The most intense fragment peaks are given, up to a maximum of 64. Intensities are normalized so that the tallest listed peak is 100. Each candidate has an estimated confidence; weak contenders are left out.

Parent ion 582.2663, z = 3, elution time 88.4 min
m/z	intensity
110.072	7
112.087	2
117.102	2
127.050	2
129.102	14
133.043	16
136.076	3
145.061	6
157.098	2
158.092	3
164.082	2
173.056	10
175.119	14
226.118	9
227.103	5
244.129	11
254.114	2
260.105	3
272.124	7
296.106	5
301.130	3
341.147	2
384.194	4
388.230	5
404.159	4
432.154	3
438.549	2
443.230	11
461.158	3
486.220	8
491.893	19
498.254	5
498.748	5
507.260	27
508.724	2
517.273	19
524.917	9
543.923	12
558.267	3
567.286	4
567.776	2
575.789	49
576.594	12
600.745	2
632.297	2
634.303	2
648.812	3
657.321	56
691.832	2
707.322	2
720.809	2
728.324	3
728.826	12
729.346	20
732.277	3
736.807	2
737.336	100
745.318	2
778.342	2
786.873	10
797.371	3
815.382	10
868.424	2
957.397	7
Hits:
1) N(deam)GVC(cam)YHQRPDENVR (prob. 0.99)
Calculated monoisotopic mass: 1743.7747 Da; Error: +1.3 ppm; Organism: Homo sapiens; Precursor neutral mass: 1743.777 Da
Fragment assignments: 737.336 is y11^2+, 657.321 is y10^2+, 575.789 is y9^2+, 507.260 is y8^2+, 729.346 is y6, 491.893 is y11^3+, 517.273 is y4, 133.043 is imm C(cam), 129.102 is internal GV-CO, 175.119 is y1, 576.594 is precursor-NH3^3+, 728.826 is y11-NH3^2+, 543.923 is y13^3+, 443.230 is y7^2+, 244.129 is a3, 815.382 is y13^2+, 173.056 is b2, 786.873 is y12^2+, 524.917 is y12^3+, 110.072 is imm H, 272.124 is b3, 145.061 is a2, 498.748 is y8-NH3^2+, 388.230 is y3, 498.254 is y8-H2O^2+, 404.159 is a4, 461.158 is internal C(cam)YH, 648.812 is y10-NH3^2+, 728.324 is y11-H2O^2+, 432.154 is b4, 260.105 is internal VC(cam), 136.076 is imm Y, 158.092 is y1-NH3, 732.277 is b6, 301.130 is internal YH, 868.424 is y7-NH3, 112.087 is imm R-NH3, 157.098 is internal GV, 508.724 is b8^2+, 254.114 is b3-H2O, 632.297 is y5

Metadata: Sample: Homo sapiens. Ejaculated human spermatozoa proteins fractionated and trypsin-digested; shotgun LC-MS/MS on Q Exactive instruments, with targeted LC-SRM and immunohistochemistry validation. Experimental condition: material: ejaculated spermatozoa. For digestion, trypsin was used. Acquired with HCD fragmentation.